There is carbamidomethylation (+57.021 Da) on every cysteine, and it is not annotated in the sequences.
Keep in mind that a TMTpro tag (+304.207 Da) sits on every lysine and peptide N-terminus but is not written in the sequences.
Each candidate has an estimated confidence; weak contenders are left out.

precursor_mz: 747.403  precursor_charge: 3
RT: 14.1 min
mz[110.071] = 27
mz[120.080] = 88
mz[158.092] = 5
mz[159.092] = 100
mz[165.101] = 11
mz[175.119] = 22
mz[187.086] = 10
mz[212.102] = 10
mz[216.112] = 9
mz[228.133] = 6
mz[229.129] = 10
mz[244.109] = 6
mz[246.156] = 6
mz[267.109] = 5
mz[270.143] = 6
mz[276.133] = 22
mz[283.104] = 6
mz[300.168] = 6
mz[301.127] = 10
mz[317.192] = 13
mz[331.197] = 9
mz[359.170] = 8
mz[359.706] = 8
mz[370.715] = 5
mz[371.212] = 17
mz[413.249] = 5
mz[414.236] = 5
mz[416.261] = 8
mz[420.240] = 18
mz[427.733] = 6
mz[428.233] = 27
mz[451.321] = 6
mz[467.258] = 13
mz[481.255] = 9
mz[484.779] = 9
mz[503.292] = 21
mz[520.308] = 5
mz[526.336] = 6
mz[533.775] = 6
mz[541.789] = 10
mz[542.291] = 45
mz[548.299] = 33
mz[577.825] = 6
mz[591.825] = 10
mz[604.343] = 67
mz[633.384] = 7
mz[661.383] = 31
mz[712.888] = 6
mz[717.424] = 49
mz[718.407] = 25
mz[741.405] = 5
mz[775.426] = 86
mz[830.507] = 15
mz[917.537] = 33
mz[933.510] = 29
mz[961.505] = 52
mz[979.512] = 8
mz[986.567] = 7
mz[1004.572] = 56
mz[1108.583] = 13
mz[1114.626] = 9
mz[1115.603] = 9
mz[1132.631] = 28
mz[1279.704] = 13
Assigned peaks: 159.092 = imm. W | 120.080 = imm. F | 775.426 = b5 | 604.343 = y6 | 1004.572 = y10 | 961.505 = b6 | 717.424 = y7 | 548.299 = b2 | 917.537 = y9 | 661.383 = b3 | 933.510 = a6 | 1132.631 = y11 | 718.407 = b4 | 276.133 = FQ internal | 175.119 = y1 | 503.292 = y5 | 420.240 = b1 | 830.507 = y8 | 317.192 = y3 | 1279.704 = y12 | 1108.583 = b7 | 301.127 = GGW internal | 229.129 = y2-NH3 | 1114.626 = y11-H2O | 216.112 = GW-CO internal | 1115.603 = y11-NH3 | 416.261 = y4 | 986.567 = y10-H2O | 633.384 = a3 | 300.168 = y3-NH3 | 244.109 = GW internal | 246.156 = y2 | 228.133 = LGG internal | 158.092 = y1-NH3 | 741.405 = parent-H2O+++ | 520.308 = a2
Match: DQLGGWFQSSLLTSVAAR, 99%
Calculated monoisotopic mass: 2239.1922 Da
Bonds covered: 17 of 17
From protein: Isoleucine--tRNA ligase, mitochondrial (IARS2, Q9NSE4)
Protein's organism: Homo sapiens
Order taken from the database: none

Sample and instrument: Sample species: Homo sapiens. Proteolysis: trypsin. Precursors were fragmented using HCD; instrument: Orbitrap Astral.